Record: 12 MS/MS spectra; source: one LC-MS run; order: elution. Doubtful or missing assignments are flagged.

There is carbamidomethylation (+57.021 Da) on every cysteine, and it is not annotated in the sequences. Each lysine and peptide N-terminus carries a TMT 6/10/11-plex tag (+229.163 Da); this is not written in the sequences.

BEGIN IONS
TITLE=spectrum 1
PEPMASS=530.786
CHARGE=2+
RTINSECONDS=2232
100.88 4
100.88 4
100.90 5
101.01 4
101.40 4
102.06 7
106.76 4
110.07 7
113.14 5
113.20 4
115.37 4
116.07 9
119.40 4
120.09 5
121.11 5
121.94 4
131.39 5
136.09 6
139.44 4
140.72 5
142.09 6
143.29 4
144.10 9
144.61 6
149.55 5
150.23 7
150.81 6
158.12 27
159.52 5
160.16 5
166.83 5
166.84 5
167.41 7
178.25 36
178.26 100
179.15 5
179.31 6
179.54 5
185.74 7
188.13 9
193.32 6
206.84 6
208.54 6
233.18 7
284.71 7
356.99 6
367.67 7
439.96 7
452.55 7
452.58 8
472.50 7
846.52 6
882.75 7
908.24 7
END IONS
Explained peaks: none
Shortlist: no reliable match

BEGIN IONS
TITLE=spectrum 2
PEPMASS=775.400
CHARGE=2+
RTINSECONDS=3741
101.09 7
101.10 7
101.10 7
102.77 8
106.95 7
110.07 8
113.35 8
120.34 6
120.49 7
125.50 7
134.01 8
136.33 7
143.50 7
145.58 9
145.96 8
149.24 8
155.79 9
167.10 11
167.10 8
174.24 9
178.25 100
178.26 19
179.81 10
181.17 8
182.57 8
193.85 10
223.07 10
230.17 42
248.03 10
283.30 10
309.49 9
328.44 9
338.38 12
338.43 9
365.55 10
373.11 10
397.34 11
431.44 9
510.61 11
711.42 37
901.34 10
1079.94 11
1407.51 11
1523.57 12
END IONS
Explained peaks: none
Shortlist: no peptide assigned

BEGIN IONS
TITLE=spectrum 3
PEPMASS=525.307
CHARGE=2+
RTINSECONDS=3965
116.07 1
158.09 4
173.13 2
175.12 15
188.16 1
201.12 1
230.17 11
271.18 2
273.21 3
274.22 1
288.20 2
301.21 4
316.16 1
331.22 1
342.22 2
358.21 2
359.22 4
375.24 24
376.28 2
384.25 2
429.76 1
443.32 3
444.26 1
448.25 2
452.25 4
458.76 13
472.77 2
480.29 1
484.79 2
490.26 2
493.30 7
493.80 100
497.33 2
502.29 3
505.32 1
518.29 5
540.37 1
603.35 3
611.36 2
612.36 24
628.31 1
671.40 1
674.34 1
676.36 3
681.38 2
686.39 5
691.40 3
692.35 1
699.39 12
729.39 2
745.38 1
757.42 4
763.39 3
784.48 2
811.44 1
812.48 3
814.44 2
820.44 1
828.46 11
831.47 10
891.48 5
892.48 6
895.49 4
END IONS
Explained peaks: none
Shortlist: none found
Some peaks fit a peptide that may have been co-isolated: AM[Oxidation]LDSLR (2+, m/z 525.80): y1 175.12, y2 288.20, y3 375.24, b2 448.25, y4 490.26, y5 603.35, b4 676.36, b5 763.39

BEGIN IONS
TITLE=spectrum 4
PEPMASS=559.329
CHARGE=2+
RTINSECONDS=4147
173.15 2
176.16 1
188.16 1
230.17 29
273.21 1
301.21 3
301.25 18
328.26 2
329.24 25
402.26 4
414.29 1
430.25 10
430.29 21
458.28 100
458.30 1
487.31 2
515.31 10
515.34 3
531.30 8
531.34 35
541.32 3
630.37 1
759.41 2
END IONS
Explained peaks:
  430.25 b2 +EA
  630.37 b4 +SL
  759.41 b5 +E
  402.26 a2
  230.17 whole tag
Shortlist: {"EASLELAR": "tentative, 60%"}

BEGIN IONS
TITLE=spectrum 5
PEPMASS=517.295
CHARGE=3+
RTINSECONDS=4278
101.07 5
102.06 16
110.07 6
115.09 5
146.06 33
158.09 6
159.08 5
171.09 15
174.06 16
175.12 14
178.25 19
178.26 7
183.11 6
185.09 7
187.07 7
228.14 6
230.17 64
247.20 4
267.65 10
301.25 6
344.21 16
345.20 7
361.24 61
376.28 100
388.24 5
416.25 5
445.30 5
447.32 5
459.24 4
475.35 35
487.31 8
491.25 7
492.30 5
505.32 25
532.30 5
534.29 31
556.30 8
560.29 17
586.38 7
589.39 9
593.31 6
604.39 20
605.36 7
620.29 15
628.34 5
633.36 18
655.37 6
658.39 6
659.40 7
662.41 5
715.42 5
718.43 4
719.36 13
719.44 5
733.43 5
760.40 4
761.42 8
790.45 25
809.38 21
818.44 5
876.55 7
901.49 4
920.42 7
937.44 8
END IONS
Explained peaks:
  376.28 y1 +K
  475.35 y2 +V
  589.39 y3 +N
  718.43 y4 +E
  491.25 b2 +M[Oxidation]N
  620.29 b3 +E
  719.36 b4 +V
  556.30 b3-CH4SO
  655.37 b4-CH4SO
  102.06 E immonium
  230.17 whole tag
Shortlist: {"M[Oxidation]NEVIENVK": "good, 95%"}
Calculated monoisotopic mass: 1548.8587 Da
Explained intensity: 33%
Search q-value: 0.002

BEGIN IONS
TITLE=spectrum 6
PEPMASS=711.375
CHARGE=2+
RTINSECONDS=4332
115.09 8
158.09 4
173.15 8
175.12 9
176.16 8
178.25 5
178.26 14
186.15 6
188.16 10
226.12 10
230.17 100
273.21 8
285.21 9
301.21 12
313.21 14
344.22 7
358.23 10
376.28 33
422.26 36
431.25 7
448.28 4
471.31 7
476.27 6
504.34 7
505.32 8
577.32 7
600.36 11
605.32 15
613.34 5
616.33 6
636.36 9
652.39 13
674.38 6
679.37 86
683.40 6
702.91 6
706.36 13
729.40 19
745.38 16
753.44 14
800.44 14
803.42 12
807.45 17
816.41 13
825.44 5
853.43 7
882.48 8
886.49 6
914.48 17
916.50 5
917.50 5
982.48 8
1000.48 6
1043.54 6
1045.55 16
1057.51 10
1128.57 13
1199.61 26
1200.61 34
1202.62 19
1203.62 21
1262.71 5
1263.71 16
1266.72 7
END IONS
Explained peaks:
  376.28 y1 +K
  505.32 y2 +E
  652.39 y3 +F
  753.44 y4 +T
  882.48 y5 +E
  1045.55 y6 +Y
  476.27 b2-CH4SO
  605.32 b3-CH4SO
  706.36 b4-CH4SO
  853.43 b5-CH4SO
  982.48 b6-CH4SO
  679.37 precursor-CH4SO 2+
  230.17 whole tag
Shortlist: {"M[Oxidation]YETFEK": "good, 90%"}
Calculated monoisotopic mass: 1420.7314 Da
Explained intensity: 37%
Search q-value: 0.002

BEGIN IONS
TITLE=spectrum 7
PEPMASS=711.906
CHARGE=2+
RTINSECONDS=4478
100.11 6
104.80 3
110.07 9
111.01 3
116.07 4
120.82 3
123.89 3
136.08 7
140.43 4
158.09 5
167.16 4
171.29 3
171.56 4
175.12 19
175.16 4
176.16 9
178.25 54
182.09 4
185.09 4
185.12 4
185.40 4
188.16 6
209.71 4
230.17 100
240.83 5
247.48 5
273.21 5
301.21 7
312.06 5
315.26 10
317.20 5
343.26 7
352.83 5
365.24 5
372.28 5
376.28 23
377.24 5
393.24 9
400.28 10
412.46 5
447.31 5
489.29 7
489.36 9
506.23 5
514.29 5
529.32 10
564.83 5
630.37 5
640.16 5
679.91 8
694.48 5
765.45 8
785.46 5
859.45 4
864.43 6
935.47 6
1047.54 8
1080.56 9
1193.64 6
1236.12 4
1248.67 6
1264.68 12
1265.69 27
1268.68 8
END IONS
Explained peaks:
  376.28 y1 +K
  765.45 y5
  1080.56 y8 +GEE
  343.26 b1 +L
  400.28 b2 +G
  529.32 b3 +E
  1047.54 b8
  315.26 a1
  372.28 a2
  230.17 whole tag
Shortlist: {"LGEEGQGFK": "tentative, 55%"}

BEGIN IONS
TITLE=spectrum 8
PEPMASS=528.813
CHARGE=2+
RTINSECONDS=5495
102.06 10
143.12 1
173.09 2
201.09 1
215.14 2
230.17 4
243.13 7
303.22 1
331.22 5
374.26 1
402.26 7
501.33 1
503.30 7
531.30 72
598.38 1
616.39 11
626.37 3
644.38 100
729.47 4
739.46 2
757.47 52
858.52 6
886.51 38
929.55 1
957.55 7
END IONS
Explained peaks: none
Shortlist: unassigned

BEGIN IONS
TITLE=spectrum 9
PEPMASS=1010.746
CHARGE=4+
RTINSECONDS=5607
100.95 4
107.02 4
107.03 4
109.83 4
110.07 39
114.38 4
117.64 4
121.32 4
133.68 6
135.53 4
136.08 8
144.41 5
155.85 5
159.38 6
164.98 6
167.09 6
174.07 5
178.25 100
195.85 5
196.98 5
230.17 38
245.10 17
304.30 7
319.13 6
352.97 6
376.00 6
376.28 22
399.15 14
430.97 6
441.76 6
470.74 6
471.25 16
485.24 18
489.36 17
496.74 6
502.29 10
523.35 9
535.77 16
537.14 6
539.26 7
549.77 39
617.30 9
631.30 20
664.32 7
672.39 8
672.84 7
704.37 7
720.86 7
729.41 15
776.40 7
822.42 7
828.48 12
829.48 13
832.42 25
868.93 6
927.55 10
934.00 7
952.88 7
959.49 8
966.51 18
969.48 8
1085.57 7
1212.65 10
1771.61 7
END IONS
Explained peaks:
  376.28 y1 +K
  523.35 y2 +F
  966.51 y6
  1212.65 y8 +FV
  704.37 b5
  832.42 b7 +AG
  969.48 b8 +H
  485.24 b8 2+
  549.77 b9 2+ +E
  631.30 b10 2+ +Y
  399.15 int. PEGD
  110.07 H immonium
  136.08 Y immonium
  230.17 whole tag
Shortlist: {"LSGCGAGHEYVAISPEGDLYPCHQFVGQEEFK": "good, 90%"}
Calculated monoisotopic mass: 4038.9286 Da
Explained intensity: 37%
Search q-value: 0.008

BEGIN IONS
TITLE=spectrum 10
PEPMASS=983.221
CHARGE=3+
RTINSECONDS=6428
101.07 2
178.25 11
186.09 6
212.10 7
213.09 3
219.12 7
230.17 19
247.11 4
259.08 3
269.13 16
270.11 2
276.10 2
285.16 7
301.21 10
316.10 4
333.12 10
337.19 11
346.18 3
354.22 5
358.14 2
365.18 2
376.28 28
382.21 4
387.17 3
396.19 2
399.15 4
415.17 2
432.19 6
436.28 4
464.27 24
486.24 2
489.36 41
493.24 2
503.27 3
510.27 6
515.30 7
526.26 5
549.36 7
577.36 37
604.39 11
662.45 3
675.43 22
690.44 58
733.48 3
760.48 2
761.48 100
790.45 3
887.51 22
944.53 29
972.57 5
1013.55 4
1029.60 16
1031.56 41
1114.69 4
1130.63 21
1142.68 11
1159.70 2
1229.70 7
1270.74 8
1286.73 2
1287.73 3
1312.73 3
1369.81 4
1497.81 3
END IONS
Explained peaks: none
Shortlist: not identified

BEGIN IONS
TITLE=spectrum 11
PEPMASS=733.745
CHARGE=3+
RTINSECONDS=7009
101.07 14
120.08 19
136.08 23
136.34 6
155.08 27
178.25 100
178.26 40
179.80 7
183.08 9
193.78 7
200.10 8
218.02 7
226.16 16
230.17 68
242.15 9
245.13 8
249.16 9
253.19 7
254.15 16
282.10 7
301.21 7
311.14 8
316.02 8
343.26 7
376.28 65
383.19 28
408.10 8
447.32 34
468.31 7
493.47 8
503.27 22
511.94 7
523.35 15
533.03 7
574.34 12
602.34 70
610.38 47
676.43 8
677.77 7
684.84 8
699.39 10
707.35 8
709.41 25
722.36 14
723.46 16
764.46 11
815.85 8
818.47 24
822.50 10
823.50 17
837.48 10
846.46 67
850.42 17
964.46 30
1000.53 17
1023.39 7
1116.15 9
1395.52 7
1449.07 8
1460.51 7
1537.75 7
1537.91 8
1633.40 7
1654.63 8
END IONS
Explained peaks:
  376.28 y1 +K
  447.32 y2 +A
  610.38 y3 +Y
  723.46 y4 +L
  503.27 b3 +EGS
  602.34 b4 +V
  699.39 b5 +P
  846.46 b6 +F
  1000.53 b8 +PG
  574.34 a4
  818.47 a6
  254.15 int. PGV
  383.19 int. PGVE
  120.08 F immonium
  136.08 Y immonium
  230.17 whole tag
Shortlist: {"EGSVPFPGVEFTLYAK": "firm, 99%"}
Calculated monoisotopic mass: 2198.2029 Da
Explained intensity: 47%
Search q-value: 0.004

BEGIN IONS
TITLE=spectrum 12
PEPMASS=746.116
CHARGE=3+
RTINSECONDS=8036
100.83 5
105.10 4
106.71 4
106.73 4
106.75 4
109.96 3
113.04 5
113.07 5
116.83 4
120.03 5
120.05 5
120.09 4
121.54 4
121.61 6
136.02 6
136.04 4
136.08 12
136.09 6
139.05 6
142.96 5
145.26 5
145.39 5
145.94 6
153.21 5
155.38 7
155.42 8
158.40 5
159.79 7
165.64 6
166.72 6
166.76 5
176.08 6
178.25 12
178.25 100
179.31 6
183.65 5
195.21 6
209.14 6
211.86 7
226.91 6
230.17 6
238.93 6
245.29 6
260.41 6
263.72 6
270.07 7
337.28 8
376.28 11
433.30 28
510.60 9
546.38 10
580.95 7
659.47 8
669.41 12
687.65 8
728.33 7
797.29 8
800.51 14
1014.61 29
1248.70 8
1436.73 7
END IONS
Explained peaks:
  376.28 y1 +K
  433.30 y2 +G
  546.38 y3 +L
  659.47 y4 +I
  800.51 b6
  1014.61 b8 +VD
  1248.70 b10 +YA
  669.41 b5-H2O
  136.08 Y immonium
  230.17 whole tag
Shortlist: {"VTGLSIVDYATEVILGK": "good, 90%"}
Calculated monoisotopic mass: 2235.3132 Da
Explained intensity: 26%
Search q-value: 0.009

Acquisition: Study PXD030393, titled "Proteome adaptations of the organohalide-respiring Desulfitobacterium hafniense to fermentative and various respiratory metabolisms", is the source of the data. Species of origin: Desulfitobacterium hafniense DCB-2. Recorded for this sample: strain: DCB-2; material: cells; extract: OFF-Gel peptide fraction; fraction: 02. Protease: trypsin. Instrument used: Orbitrap Fusion Lumos. Fragmentation used: HCD.